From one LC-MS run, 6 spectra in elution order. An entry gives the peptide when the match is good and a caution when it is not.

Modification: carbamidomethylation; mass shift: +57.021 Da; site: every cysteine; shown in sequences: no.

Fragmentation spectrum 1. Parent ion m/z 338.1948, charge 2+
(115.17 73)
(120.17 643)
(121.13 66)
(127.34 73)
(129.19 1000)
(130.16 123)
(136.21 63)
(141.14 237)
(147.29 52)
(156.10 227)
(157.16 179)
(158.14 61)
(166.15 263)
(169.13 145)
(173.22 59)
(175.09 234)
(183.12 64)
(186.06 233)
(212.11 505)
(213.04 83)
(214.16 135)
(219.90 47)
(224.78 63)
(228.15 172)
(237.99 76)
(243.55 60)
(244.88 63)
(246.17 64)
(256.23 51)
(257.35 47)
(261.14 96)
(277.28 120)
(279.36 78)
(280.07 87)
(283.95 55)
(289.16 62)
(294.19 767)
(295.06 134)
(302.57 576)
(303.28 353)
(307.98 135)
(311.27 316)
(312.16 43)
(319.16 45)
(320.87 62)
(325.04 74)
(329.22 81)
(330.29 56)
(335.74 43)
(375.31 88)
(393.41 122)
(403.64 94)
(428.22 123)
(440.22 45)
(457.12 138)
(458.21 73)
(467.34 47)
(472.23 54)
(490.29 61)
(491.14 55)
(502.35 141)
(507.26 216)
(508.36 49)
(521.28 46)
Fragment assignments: -
Call: unassigned

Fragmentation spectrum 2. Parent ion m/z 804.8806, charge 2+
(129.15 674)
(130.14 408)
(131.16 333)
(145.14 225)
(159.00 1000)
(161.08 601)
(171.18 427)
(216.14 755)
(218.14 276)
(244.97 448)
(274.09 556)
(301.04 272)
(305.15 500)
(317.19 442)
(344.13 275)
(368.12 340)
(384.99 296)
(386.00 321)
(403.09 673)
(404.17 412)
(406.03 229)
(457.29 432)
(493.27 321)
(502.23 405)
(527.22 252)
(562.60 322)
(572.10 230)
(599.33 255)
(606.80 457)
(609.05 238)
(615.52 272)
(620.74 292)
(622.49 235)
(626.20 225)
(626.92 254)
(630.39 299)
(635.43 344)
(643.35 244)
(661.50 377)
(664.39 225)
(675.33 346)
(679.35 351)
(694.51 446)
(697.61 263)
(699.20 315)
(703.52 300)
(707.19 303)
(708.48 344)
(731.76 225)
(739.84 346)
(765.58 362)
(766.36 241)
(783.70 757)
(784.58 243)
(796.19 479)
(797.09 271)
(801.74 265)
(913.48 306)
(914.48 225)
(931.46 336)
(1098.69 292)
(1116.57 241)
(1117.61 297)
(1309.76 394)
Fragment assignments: -
Call: none found

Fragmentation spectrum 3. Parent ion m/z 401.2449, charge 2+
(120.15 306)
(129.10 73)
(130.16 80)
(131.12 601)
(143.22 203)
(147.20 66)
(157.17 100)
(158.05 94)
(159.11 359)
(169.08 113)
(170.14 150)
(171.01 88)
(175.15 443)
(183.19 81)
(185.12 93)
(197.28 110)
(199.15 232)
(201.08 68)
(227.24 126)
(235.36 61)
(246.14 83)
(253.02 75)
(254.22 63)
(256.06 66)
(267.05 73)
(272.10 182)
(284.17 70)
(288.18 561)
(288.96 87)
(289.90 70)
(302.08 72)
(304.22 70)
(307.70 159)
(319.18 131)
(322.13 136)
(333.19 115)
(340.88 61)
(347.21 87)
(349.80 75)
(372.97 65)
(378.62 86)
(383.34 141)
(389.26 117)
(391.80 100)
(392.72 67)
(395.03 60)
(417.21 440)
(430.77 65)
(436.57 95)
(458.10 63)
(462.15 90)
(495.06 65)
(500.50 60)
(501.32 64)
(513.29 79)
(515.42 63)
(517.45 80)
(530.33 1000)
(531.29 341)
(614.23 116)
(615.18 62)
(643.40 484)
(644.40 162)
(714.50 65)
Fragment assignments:
y1 +R	175.15
y2 +I	288.18
y3 +E	417.21
y4 +L	530.33
y5 +I	643.40
y5^2+	322.13
y6 +A	714.50
b2 +SA	159.11
b3 +I	272.10
y1-H2O	157.17
y4-NH3	513.29
a2	131.12
y4 iso1	531.29
y5 iso1	644.40
Call: SAILEIR [0.80]; alternatively ASLIELR [0.15]
More than one sequence is compatible with the scan.

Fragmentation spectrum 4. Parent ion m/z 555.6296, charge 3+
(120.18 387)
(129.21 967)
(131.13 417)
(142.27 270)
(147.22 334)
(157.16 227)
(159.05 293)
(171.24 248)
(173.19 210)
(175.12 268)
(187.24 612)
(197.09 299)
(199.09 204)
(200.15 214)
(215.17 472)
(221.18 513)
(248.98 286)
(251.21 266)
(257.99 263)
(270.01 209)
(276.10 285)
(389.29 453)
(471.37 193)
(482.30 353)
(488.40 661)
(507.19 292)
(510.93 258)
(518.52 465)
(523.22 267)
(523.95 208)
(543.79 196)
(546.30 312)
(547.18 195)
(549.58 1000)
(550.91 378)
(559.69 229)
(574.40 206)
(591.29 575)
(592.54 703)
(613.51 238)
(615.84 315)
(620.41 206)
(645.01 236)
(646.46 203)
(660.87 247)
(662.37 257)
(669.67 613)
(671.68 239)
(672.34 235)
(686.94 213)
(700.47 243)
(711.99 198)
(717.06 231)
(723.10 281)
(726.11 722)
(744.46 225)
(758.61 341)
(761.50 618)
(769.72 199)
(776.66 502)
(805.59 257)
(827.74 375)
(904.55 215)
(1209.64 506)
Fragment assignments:
y1 +K	147.22
y2 +E	276.10
y3 +I	389.29
y4 +V	488.40
y6 +GT	646.46
y7 +D	761.50
y11	1209.64
y12^2+ +K	669.67
y13^2+ +I	726.11
y14^2+ +T	776.66
b2 +LT	215.17
b8	904.55
y1-H2O	129.21
y4-NH3	471.37
y7-NH3	744.46
y13-H2O^2+	717.06
a2	187.24
imm(F)	120.18
Call: LTIKFEGDDGTVIEK [0.99]
Bonds covered: 10 of 14
Protein match: Isocitrate dehydrogenase [NADP] (icd, A0A1S1P833)
Organism: Methylorubrum extorquens

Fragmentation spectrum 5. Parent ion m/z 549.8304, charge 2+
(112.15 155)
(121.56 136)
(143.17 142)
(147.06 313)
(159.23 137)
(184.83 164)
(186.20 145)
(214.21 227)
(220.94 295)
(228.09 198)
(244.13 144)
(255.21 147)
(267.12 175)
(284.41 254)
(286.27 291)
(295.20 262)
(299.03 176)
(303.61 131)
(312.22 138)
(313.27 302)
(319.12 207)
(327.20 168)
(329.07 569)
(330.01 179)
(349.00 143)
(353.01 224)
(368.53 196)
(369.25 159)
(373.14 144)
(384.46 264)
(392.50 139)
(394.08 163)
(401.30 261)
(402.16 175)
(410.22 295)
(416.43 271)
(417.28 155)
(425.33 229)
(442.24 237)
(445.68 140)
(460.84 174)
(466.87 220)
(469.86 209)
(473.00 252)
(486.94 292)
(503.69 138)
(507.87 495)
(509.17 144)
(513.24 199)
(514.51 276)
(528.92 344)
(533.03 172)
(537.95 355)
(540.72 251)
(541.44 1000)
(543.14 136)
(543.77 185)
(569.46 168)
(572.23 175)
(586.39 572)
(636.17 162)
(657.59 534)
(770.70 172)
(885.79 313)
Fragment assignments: -
Call: unknown

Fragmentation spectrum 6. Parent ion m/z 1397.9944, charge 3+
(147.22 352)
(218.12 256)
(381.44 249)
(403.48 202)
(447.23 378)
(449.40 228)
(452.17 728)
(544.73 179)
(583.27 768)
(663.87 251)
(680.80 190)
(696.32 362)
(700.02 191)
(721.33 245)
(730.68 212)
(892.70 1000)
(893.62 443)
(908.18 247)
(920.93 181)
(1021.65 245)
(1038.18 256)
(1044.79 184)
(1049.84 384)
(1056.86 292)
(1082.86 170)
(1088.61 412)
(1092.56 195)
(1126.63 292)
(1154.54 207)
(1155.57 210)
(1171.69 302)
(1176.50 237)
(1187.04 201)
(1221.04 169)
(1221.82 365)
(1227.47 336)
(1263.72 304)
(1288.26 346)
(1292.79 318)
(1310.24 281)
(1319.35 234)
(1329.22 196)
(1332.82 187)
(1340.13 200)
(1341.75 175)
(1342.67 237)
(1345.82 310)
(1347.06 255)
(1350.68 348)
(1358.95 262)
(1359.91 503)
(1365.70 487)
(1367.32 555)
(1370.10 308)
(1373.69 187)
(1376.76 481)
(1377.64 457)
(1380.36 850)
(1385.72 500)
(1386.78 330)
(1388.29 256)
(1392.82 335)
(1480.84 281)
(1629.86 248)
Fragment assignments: -
Call: not identified

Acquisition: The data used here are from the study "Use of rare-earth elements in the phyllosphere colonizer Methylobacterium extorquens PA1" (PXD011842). Sample: Methylorubrum extorquens PA1. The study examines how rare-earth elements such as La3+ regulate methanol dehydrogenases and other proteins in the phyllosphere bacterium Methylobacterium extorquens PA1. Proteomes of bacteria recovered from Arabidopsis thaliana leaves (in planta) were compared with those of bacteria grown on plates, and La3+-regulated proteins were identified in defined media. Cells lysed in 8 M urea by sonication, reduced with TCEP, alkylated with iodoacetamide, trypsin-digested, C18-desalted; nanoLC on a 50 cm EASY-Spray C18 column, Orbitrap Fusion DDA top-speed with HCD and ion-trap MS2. The sample: strain: PA1; material: bacterial cells; setting: in planta (Arabidopsis thaliana phyllosphere). Enzyme used for proteolysis: trypsin. Instrument: Orbitrap Fusion; fragmentation: HCD. The fragment scans are low resolution (about ±0.5 m/z).